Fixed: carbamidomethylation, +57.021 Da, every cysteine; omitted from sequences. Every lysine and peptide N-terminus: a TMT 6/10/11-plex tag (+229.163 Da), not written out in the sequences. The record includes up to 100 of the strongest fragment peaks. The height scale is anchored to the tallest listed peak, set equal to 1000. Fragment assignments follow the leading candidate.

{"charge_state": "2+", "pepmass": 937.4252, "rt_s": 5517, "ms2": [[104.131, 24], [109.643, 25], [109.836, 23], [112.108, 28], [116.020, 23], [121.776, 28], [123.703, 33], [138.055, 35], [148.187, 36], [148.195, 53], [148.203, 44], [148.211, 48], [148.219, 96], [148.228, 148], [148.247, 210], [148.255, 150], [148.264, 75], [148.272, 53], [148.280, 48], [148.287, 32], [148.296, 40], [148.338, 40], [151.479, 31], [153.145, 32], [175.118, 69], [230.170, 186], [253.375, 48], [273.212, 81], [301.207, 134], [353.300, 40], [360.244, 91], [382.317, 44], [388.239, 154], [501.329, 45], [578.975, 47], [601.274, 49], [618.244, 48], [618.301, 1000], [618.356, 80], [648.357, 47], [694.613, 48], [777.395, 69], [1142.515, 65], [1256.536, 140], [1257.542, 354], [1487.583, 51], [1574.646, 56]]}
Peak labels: 175.118 y1 | 230.170 cleaved tag | 273.212 a1 | 301.207 b1 | 360.244 a2 | 388.239 b2 | 601.274 y6-NH3 | 618.301 y6 | 648.357 b4 | 777.395 b5 | 1256.536 b9
Peptide call: ASPYECGFDPMGSAR
Estimated confidence: 90%
Next best: none
Mods: only the fixed ones
Calculated monoisotopic mass: 1872.8338 Da
Precursor error: +1.1 ppm
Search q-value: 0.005
From protein: NADH-ubiquinone oxidoreductase chain 3 (MT-ND3, P48912)
Taxon: Felis catus
Observed mass: 1872.836 Da

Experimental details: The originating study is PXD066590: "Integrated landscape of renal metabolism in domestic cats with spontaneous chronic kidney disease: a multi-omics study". Source organism: Felis catus. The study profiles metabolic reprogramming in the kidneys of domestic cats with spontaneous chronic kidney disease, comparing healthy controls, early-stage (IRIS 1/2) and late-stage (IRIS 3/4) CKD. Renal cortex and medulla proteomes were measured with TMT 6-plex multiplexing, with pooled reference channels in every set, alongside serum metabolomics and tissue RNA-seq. The sample: material: kidney cortex. enzyme=trypsin. Mass spectrometer: Orbitrap Fusion Lumos.